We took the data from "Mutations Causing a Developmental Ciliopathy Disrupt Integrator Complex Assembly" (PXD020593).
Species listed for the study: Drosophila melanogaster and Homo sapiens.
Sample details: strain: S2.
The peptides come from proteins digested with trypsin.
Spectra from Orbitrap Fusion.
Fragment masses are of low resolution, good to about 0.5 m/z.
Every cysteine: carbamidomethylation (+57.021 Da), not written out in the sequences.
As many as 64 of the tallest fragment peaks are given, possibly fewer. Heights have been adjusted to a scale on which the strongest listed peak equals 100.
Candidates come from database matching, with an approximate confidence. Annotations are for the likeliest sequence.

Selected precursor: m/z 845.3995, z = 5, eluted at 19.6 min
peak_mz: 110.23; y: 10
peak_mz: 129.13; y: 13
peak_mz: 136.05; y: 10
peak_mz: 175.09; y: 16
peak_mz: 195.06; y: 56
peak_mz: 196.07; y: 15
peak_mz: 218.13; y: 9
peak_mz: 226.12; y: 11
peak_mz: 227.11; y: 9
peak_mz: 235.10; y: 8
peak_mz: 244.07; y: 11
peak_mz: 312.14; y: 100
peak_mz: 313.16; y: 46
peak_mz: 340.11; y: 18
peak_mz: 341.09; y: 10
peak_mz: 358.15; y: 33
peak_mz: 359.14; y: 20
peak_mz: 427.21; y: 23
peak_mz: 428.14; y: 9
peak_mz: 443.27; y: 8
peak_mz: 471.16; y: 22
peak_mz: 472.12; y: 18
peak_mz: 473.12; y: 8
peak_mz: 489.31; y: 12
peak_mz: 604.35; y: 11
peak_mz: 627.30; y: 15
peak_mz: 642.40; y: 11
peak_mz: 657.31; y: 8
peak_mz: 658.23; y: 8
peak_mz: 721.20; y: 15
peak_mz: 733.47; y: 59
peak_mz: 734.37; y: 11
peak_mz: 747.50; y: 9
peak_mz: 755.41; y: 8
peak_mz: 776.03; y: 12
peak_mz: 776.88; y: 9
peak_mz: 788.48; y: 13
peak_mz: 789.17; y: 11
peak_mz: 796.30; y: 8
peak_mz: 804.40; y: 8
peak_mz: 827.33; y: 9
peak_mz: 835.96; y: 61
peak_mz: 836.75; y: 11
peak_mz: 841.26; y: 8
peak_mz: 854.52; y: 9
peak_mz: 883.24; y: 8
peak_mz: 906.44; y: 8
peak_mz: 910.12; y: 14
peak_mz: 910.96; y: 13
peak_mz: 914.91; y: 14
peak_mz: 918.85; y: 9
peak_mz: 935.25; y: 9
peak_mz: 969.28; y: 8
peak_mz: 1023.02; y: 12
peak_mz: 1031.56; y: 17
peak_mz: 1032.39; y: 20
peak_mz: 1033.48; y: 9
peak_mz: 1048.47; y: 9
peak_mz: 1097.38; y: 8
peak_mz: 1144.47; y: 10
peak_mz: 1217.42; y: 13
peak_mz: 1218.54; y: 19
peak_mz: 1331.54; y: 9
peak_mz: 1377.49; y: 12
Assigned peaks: imm H = 110.23 | y(1)-H2O = 129.13 | imm Y = 136.05 | y(2) = 218.13 | b(2) = 235.10 | b(4)-H2O = 443.27 | y(6) = 604.35 | y(12)^2 = 627.30 | y(14)^2 = 733.47 | y(8) = 854.52 | y(20)^2 or b(19)^2 = 1032.39 | y(10) = 1097.38 | b(22)^2 = 1144.47 | y(24)^2 = 1217.42
Top hit: YAPEEAKEDVAEAKEEDASPAGVQDQPDGVENLHSVAEAK - good
Elemental formula: C178H276N48O71
Error: +3.5 ppm
Cleavages seen: 9 of 39
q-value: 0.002
Order taken from the database: Y1-A2, P3-E16, D17-G22, V23-Q26, P27-D28, G29-V30, E31-N32, L33-H34, S35-E38, A39-K40